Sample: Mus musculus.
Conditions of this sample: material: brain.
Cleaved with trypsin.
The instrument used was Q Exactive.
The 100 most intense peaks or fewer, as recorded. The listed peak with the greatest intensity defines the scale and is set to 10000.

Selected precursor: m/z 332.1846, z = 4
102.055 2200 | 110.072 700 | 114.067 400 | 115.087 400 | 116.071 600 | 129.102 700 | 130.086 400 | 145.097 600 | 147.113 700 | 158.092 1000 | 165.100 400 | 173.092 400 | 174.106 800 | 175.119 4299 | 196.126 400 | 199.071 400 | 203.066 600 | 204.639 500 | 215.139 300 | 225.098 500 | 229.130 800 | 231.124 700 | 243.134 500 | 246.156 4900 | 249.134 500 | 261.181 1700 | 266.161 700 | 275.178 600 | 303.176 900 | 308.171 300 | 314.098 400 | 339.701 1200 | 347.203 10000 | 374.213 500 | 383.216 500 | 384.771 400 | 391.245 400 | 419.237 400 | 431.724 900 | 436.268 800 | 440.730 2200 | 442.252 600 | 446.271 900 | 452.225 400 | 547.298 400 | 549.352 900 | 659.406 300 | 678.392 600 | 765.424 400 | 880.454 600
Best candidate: KHGLLESDVTAR [0.99]
Modifications: none
Chemical formula: C56H96N18O19
Monoisotopic mass: 1324.7099 Da
Backbone bonds with an ion: 9 of 11
Organism: Mus musculus
Order not shown by the fragments: K1-H2, G3-L4
Labelled peaks: 102.055 = E immonium | 110.072 = H immonium | 145.097 = internal TA-CO | 158.092 = y1-NH3 | 165.100 = y3-H2O++ | 173.092 = internal TA | 174.106 = y3++ | 175.119 = y1 | 203.066 = internal SD | 215.139 = internal LE-CO | 229.130 = y2-NH3 | 243.134 = internal LE | 246.156 = y2 | 249.134 = b2-NH3 | 266.161 = b2 | 275.178 = b5++ | 308.171 = internal HGL | 339.701 = b6++ | 347.203 = y3 | 374.213 = b7-H2O++ | 383.216 = b7++ | 419.237 = b4-NH3 | 431.724 = b8-H2O++ | 436.268 = b4 | 440.730 = b8++ | 446.271 = y4 | 549.352 = b5 | 678.392 = b6 | 765.424 = b7 | 880.454 = b8